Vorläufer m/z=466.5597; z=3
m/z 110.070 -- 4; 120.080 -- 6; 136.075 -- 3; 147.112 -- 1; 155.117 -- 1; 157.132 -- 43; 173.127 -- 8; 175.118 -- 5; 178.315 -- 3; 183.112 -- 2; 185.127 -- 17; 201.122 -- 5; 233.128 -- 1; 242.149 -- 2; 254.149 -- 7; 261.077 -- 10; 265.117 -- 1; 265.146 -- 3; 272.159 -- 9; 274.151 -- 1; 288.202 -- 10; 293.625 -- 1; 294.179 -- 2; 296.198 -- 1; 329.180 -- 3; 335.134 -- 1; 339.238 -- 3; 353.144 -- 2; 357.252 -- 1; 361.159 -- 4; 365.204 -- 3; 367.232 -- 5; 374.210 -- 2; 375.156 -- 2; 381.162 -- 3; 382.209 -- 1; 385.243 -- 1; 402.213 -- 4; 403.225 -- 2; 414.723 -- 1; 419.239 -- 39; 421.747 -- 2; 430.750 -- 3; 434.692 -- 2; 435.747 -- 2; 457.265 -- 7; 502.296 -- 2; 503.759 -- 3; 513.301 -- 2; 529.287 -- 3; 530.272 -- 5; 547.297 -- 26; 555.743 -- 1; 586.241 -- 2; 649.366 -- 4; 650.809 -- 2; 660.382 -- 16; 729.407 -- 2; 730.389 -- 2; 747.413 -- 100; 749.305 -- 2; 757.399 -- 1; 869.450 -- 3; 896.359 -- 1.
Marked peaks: 175.12 [y1] | 288.20 [y2] | 403.23 [y3] | 502.30 [y4] | 649.37 [y5] | 869.45 [y7] | 503.76 [y8++] | 650.81 [y10++] | 265.12 [b4++] | 586.24 [b5] | 293.63 [b5++] | 749.31 [b6] | 375.16 [b6++] | 896.36 [b7] | 555.74 [b9++] | 233.13 [a2] | 110.07 [immonium H] | 120.08 [immonium F] | 136.08 [immonium Y]
Best candidate: PYMHGYFVDLR (probable, 90%)
Chemical formula: C66H92N16O16S; Calculated mass: 1396.6598 Da; Precursor error: -1.8 ppm; Share of listed intensity explained: 14%; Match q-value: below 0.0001; Measured neutral mass: 1396.657 Da; Residues the ladder does not order: Y2-M3

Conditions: The study covers Yarrowia lipolytica and Rhodotorula toruloides. Proteolysis was carried out with trypsin. The data were collected using HCD fragmentation.